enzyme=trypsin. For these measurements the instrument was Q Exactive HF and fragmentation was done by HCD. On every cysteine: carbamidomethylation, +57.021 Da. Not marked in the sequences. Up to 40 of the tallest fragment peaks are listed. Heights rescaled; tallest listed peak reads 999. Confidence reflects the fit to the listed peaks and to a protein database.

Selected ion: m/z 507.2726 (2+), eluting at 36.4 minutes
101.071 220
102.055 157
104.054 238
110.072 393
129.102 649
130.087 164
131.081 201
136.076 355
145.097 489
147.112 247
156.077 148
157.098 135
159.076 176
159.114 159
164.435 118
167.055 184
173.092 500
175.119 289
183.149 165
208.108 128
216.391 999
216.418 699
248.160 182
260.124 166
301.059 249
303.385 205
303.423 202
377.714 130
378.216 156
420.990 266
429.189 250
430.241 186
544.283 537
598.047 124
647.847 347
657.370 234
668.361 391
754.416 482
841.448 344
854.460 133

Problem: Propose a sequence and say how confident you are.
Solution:
1. TASPINSPAR [0.99]

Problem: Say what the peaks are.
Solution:
  175.119 y1
  430.241 y4
  544.283 y5
  657.370 y6
  754.416 y7
  377.714 y7++
  841.448 y8
  173.092 b2
  260.124 b3
  145.097 a2

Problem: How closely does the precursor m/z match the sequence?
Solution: The m/z should be 507.2724 in theory, so the error is +0.5 ppm.

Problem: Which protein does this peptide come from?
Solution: Fibronectin type III and SPRY domain-containing protein 1 (FSD1, Q9BTV5), residues 311 to 320.